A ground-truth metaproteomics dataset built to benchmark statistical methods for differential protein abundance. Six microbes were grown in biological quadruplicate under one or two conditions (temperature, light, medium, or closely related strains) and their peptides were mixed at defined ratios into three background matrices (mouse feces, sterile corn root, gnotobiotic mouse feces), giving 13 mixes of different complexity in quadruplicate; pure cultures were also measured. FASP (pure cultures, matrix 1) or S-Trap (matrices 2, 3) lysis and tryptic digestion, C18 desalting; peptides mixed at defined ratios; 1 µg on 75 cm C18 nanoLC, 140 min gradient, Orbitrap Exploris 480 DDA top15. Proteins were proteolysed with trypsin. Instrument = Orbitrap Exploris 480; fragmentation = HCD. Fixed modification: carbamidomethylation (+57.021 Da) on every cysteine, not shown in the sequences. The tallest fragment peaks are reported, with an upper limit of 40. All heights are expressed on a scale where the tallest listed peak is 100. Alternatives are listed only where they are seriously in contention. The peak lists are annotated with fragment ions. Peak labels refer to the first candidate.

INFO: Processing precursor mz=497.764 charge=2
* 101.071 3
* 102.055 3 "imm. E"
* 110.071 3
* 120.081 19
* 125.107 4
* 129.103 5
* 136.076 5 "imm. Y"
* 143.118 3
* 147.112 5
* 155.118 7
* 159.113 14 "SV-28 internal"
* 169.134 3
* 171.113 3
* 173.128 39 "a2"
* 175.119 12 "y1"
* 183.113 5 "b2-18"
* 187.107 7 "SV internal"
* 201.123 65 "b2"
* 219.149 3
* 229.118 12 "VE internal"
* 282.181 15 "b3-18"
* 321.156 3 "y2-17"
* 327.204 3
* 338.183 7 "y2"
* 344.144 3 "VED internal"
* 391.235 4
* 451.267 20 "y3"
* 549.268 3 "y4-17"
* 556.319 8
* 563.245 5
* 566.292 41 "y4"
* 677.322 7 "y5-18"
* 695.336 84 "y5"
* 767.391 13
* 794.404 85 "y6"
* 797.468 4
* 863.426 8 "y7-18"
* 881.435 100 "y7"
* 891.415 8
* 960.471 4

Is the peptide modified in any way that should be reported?
No.

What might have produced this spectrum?
LSVEDLYR
Certainty: 99%

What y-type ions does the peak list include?
y1, y2, y3, y4, y5, y6 and y7.

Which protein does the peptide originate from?
Beta-glucosidase (abg, Q1MBM6, Rhizobium johnstonii), residues 341 to 348; the same sequence is also encoded elsewhere (other genes: 9).

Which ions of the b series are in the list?
b2.